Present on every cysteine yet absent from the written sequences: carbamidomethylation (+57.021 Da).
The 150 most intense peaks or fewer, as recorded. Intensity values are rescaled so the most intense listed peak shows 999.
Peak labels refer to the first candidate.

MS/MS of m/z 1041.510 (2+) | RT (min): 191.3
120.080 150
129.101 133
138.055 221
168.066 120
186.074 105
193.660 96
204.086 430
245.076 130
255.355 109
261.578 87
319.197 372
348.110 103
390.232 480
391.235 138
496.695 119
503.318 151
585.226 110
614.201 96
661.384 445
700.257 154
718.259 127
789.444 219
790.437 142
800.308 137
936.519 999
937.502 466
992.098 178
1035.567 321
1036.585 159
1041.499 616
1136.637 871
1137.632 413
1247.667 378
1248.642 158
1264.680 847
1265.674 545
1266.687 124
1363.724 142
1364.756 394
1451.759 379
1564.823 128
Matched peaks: y3 +ATK at 319.197, y4 +A at 390.232, y5 +L at 503.318, y7 +GT at 661.384, y8 +Q at 789.444, y9 +F at 936.519, y10 +V at 1035.567, y11 +T at 1136.637, y12 +Q at 1264.680, y15 +NSV at 1564.823, b2 +DE at 245.076, b7 at 718.259, y1-H2O at 129.101, y12-NH3 at 1247.667, b6-NH3 at 614.201, b7-H2O at 700.257, b8-NH3 at 800.308, imm F at 120.080, y4 iso1 at 391.235, y11 iso1 at 1137.632, y12 iso1 at 1265.674, y12 iso2 at 1266.687
Top candidate: DETGNNSVQTVFQGTLAATK picked at isotope +1 (strong, 90%)
Modified residues: none | From protein: E3 ubiquitin-protein ligase RNF213 (RNF213, Q63HN8) | Stretches of unproven order: D1-E2, T3-N5, N6-S7, G14-T15, A18-K20

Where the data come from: The sample derives from Homo sapiens. Proteolysis: trypsin. Fragmentation mode: HCD.